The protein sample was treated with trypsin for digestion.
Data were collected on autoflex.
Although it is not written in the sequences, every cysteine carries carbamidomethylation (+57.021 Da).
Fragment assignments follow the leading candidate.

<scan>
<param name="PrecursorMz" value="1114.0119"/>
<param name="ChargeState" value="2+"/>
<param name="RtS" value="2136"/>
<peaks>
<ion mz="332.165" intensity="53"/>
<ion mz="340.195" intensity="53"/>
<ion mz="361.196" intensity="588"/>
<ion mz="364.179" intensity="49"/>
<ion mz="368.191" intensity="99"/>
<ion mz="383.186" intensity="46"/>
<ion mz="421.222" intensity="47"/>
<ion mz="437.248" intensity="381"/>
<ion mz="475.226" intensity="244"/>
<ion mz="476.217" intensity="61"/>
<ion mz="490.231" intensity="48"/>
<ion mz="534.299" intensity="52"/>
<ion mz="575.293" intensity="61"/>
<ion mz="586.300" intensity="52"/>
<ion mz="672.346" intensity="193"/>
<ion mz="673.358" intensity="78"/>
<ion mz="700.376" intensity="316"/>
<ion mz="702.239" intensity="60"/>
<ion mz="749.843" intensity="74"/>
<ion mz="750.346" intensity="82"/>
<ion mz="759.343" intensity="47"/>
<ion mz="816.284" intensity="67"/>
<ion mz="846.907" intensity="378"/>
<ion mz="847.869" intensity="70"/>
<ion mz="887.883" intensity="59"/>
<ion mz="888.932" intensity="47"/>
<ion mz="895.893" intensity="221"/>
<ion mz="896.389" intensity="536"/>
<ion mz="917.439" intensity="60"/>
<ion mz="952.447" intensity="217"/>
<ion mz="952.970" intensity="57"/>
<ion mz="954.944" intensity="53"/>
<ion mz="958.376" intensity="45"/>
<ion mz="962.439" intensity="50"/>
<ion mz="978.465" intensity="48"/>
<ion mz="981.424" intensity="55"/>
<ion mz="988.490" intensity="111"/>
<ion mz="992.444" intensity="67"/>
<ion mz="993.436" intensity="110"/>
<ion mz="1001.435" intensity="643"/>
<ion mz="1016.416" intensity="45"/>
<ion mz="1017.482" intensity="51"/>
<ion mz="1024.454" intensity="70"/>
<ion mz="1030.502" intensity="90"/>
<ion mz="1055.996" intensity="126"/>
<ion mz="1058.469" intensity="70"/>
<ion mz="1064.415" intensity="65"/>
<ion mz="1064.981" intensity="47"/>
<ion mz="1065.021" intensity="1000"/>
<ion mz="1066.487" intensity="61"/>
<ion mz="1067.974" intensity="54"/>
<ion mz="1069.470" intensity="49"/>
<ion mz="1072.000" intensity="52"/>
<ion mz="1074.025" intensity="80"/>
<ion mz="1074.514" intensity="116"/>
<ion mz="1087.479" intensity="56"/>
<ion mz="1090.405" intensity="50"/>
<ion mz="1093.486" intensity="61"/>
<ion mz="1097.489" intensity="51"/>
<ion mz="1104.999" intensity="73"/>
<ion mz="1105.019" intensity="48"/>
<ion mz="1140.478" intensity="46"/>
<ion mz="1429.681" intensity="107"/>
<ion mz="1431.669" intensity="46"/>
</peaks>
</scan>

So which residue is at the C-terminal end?
It is arginine (R).

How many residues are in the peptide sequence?
Number of residues: 20.

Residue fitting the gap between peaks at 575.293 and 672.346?
Delta = 97.053; match: proline (P) (residue mass 97.053).

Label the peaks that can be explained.
361.196,y2 +WR
476.217,y3 +D
575.293,y4 +V
672.346,y5 +P
917.439,y8 +SSA
988.490,y9 +A
1429.681,y13
895.893,y16²⁺ +PPS[+79.9663]
1001.435,y18²⁺ +PN
437.248,b4
534.299,b5 +P
1024.454,b9
749.843,y14-H3PO4²⁺
846.907,y16-H3PO4²⁺
952.447,y18-H3PO4²⁺
992.444,y18-H2O²⁺
700.376,b7-H3PO4
1065.021,precursor-H3PO4²⁺
1104.999,precursor-H2O²⁺
340.195,KPN internal
750.346,y14-H3PO4²⁺ isotope

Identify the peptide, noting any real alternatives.
PKPNPPS[+79.9663]PENTASSAPVDWR
Est. probability: 95%

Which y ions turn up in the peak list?
y2, y3, y4, y5, y8, y9, y13, y16 and y18.

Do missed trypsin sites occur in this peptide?
Missed cleavages: none.